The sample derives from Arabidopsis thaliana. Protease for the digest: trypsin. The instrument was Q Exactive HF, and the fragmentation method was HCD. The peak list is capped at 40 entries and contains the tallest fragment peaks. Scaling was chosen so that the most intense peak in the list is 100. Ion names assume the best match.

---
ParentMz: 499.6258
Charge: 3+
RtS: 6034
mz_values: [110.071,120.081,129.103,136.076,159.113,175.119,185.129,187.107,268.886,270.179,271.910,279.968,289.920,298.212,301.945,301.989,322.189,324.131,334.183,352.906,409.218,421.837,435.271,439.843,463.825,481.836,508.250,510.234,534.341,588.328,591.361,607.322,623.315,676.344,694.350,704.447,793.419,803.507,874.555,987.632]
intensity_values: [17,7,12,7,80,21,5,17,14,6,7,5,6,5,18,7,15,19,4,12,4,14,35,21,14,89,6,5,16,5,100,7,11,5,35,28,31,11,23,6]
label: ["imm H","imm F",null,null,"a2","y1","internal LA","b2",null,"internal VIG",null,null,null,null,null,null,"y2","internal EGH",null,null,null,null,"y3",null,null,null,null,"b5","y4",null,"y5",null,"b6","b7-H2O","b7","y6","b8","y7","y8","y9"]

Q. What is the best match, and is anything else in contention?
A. SVEGHLAVIGVLFR
Conf.: 99%

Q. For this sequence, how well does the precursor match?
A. m/z calculated: 499.6243. Resulting error: +3.0 ppm.

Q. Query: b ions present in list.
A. b2, b5, b6, b7 and b8.

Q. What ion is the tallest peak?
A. m/z 591.361 is due to y5, that is, the last 5 residues (GVLFR), charge 1+.